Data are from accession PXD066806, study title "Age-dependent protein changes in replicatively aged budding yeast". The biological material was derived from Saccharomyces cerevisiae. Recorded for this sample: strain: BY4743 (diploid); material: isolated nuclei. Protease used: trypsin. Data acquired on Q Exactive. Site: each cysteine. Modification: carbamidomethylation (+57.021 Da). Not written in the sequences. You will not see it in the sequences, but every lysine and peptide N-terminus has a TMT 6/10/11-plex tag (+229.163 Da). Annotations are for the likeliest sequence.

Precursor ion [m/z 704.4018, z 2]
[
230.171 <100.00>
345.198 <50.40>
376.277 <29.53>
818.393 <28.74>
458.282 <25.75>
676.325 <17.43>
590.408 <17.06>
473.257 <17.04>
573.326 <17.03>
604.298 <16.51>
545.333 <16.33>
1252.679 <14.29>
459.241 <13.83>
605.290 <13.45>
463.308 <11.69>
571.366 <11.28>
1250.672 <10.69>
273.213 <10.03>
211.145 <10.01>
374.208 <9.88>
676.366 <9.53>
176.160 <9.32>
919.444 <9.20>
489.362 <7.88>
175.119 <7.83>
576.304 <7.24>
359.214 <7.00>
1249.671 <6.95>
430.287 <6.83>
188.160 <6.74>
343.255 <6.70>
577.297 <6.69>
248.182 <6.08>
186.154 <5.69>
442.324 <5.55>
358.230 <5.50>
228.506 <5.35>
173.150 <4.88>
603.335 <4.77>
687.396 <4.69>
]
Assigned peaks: 376.277 y_1 +K; 489.362 y_2 +L; 590.408 y_3 +T; 345.198 b_1 +D; 473.257 b_2 +Q; 604.298 b_3 +M; 818.393 b_5 +VD; 919.444 b_6 +T; 576.304 a_3; 230.171 whole tag
Putative IDs:
1. DQMVDTLK (confident, 99%)
Modifications: only the fixed ones; Formula: C55[13C]8H108N12[15N]2O19S; Theoretical neutral mass: 1406.7845 Da; Share of listed intensity explained: 49%; Cleavages seen: 6 of 7; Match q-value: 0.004; Species: Saccharomyces cerevisiae; Measured neutral mass: 1406.789 Da